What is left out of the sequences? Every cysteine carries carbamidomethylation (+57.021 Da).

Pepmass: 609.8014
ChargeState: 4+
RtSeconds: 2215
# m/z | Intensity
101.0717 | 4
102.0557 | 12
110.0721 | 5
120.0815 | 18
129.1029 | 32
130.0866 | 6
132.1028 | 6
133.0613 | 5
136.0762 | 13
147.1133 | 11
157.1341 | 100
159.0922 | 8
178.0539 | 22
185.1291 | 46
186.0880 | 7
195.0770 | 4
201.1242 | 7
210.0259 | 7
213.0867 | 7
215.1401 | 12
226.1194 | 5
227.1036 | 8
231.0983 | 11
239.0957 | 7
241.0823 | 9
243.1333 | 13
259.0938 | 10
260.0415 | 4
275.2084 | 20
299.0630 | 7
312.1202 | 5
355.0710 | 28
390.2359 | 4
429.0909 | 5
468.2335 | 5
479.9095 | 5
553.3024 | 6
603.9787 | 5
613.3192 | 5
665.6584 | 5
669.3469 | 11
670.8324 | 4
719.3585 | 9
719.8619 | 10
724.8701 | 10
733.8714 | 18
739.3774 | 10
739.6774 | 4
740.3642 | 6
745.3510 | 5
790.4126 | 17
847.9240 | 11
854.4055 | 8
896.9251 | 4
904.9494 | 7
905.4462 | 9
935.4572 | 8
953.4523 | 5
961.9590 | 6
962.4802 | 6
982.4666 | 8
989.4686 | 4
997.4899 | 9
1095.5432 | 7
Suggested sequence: ALEEANNDLENKIQDWYDKK (prob. 0.99)
Theoretical neutral mass: 2435.1605 Da; Precursor error: +6.6 ppm; Explained intensity: 66%; Source protein: Keratin, type I cytoskeletal 9 (KRT9, P35527); Precursor neutral mass: 2435.176 Da; Order not fixed by the main ion series: A1-L2, N11-K12
Fragment ions: 157.1341 is a2; 185.1291 is b2; 129.1029 is y1-H2O; 275.2084 is y2; 733.8714 is y11++; 790.4126 is y12++; 136.0762 is immonium Y; 243.1333 is int(LE); 215.1401 is int(LE-CO); 102.0557 is immonium E; 847.9240 is y13++; 231.0983 is int(EE-CO); 147.1133 is y1; 669.3469 is y10++; 739.3774 is y5; 259.0938 is int(EE); 724.8701 is y11-H2O++; 241.0823 is int(EE-H2O); 997.4899 is y16++; 905.4462 is y14++ isotope; 854.4055 is y6; 159.0922 is immonium W; 982.4666 is y7; 186.0880 is int(AN); 904.9494 is y14++; 1095.5432 is y8; 553.3024 is y4; 130.0866 is y1-NH3; 961.9590 is y15++; 953.4523 is y15-NH3++; 101.0717 is immonium Q; 390.2359 is y3

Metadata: Sample organism: Homo sapiens. Sample details: strain: HUVEC; material: endothelial cell lysate immunoprecipitate; treatment: VEGF; time: 10 min; extract: control IP (mouse IgG); method: nanoLC-MS/MS Q Exactive, label-free DDA. For these spectra the fragmentation method was HCD.